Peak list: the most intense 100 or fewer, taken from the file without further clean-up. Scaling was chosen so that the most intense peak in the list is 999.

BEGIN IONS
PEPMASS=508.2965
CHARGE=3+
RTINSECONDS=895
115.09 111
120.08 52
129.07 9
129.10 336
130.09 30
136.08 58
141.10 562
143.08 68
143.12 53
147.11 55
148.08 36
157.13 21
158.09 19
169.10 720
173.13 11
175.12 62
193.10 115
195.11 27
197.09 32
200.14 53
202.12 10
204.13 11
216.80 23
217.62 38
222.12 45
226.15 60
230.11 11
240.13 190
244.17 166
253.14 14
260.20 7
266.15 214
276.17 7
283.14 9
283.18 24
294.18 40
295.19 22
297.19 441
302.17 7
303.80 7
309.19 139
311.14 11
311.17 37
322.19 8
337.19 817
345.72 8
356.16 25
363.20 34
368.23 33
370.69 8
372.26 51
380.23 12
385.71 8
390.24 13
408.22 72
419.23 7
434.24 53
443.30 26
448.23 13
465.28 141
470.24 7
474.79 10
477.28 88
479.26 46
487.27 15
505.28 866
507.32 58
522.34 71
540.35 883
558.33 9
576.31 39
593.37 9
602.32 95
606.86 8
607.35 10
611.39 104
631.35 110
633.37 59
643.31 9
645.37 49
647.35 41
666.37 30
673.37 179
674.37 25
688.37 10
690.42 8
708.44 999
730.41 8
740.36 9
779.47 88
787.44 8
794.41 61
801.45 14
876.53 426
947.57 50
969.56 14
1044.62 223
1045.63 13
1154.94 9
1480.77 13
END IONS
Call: AAPAPAPAPAPAPAKPK
Chance of being right: 99%
Next best: none found
PTMs: none | Molecular formula: C71H115N19O18 | Precursor mass error: +0.6 ppm | Intensity explained: 69% | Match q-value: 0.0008 | Protein: Myosin light chain 1/3, skeletal muscle isoform (Myl1, P05977)
Marked peaks: 147.11 = y1 | 244.17 = y2 | 372.26 = y3 | 443.30 = y4 | 540.35 = y5 | 611.39 = y6 | 708.44 = y7 | 779.47 = y8 | 390.24 = y8++ | 876.53 = y9 | 947.57 = y10 | 1044.62 = y11 | 558.33 = y12++ | 606.86 = y13++ | 143.08 = b2 | 240.13 = b3 | 311.17 = b4 | 408.22 = b5 | 479.26 = b6 | 576.31 = b7 | 647.35 = b8 | 129.10 = y1-H2O | 130.09 = y1-NH3 | 226.15 = y2-H2O | 222.12 = b3-H2O | 631.35 = b15-H2O++ | 115.09 = a2 | 283.18 = a4 | 380.23 = a5 | 266.15 = PAP internal | 297.19 = PAK internal | 337.19 = APAP internal | 368.23 = APAK internal | 434.24 = PAPAP internal | 465.28 = PAPAK internal | 505.28 = PAPAPA internal | 1045.63 = y11 isotope

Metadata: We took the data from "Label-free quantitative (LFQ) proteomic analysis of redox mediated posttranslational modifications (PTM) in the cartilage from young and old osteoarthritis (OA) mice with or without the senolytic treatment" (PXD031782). Taxonomy: Mus musculus. Enzymatic digestion was performed using trypsin. Instrument = Q Exactive HF.